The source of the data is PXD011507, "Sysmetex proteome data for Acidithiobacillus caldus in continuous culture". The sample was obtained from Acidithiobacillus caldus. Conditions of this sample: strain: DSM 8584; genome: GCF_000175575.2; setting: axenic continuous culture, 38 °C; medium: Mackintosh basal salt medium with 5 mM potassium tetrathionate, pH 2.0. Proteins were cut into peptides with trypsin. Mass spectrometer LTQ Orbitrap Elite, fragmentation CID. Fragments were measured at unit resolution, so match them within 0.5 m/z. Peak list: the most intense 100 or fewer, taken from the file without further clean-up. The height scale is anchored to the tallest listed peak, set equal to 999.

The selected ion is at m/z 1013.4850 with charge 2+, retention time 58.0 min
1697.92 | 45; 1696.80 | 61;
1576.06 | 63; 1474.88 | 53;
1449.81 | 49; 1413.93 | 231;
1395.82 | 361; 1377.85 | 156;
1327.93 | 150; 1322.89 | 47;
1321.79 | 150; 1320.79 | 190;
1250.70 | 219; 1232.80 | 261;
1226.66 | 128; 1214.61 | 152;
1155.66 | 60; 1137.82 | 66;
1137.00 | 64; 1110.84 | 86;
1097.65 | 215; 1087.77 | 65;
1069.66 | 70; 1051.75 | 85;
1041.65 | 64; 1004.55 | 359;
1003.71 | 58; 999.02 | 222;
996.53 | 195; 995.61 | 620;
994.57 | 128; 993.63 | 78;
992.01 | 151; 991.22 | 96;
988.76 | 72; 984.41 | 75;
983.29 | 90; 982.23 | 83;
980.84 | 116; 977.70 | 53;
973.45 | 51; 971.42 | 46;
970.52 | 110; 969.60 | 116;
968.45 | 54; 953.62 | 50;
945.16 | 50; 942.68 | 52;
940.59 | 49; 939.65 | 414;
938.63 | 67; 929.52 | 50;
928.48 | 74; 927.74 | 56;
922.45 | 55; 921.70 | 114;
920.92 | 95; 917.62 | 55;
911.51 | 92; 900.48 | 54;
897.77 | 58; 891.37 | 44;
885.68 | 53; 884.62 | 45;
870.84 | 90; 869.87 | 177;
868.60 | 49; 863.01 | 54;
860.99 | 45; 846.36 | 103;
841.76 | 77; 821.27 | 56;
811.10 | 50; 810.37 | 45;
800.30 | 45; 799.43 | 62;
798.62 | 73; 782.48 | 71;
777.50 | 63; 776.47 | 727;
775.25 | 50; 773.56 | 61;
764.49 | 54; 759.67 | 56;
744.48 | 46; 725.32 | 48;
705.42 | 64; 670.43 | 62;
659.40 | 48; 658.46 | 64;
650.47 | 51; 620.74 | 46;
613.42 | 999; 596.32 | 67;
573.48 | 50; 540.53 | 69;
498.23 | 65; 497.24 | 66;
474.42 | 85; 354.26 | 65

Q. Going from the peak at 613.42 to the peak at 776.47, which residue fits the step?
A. The gap amounts to 163.05; the matching residue is tyrosine (Y) at residue mass 163.06.

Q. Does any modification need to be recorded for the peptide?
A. No, there is none to report.

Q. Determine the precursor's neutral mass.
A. Computed: 2024.955 Da. Method: (m/z − 1.00728) × 2.

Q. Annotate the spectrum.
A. y5 = 613.42, y6 = 776.47, y7 = 939.65, y9 = 1097.65, y10 = 1226.66, y11 = 1327.93, y12 = 1474.88, y14^2 = 869.87, b8 = 929.52, b11 = 1250.70, y8-NH3 = 993.63, b7-H2O = 782.48, b8-H2O = 911.51, b10-H2O = 1069.66, b11-H2O = 1232.80, b12-H2O = 1395.82, precursor-H2O^2 = 1004.55, y6 M+1 = 777.50, y7 M+1 = 940.59

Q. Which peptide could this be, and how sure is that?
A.
- SSIYTFTESAYYPINNR (prob. 0.99)

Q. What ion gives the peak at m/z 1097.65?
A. Peak at m/z 1097.65, assigned y9: the last 9 residues (SAYYPINNR), charge 1+.

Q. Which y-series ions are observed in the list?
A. y5, y6, y7, y9, y10, y11, y12 and y14.

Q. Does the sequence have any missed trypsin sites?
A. No missed sites.